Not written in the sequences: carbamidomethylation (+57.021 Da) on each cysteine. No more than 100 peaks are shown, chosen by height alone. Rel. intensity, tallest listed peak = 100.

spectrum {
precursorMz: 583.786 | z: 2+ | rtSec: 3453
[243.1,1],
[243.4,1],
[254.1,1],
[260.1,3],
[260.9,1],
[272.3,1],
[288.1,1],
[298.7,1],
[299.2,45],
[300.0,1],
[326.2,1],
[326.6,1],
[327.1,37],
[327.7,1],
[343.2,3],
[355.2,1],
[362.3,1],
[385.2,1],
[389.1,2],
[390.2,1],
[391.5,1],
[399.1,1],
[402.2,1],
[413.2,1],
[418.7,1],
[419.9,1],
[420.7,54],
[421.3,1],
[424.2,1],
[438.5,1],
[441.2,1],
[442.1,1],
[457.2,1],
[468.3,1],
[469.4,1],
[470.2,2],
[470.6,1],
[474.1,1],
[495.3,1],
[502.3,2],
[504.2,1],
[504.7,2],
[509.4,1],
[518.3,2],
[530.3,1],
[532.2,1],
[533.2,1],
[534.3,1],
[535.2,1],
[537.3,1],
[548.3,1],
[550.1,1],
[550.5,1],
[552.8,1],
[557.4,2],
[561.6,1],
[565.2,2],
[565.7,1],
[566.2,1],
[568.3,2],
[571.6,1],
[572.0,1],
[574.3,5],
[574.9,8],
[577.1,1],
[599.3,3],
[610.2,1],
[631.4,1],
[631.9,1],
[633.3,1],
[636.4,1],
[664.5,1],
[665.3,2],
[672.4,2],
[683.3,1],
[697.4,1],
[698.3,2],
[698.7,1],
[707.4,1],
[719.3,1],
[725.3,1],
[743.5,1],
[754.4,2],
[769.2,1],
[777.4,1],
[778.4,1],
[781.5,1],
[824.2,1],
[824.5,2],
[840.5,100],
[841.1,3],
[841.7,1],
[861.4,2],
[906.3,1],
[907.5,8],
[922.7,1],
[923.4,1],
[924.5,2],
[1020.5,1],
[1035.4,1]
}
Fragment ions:
y3: 343.2
y8: 840.5
y8++: 420.7
y9++: 502.3
b2: 327.1
b7: 824.5
a2: 299.2
p-H2O++: 574.9
ID: YYPADDVPVK
Match confidence: 0.99
Formula: C55H79N11O17
Explained intensity: 71%
Bonds covered: 3 of 9
Protein match: 60S ribosomal protein L6 (AB1Y20_004774, A0AB34IYI1)
Protein positions: 25-34
Organism: Prymnesium parvum
Residues whose order the peaks leave open: P3-V7, P8-K10

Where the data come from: The sample comes from Prymnesium parvum. Sample conditions: strain: 12B1; material: lyophilized cell pellet; extract: tryptic peptides (urea/SDS lysate). Cleaved with trypsin. Acquired on Orbitrap Fusion with CID. MS2 resolution: low (0.5 m/z tolerance).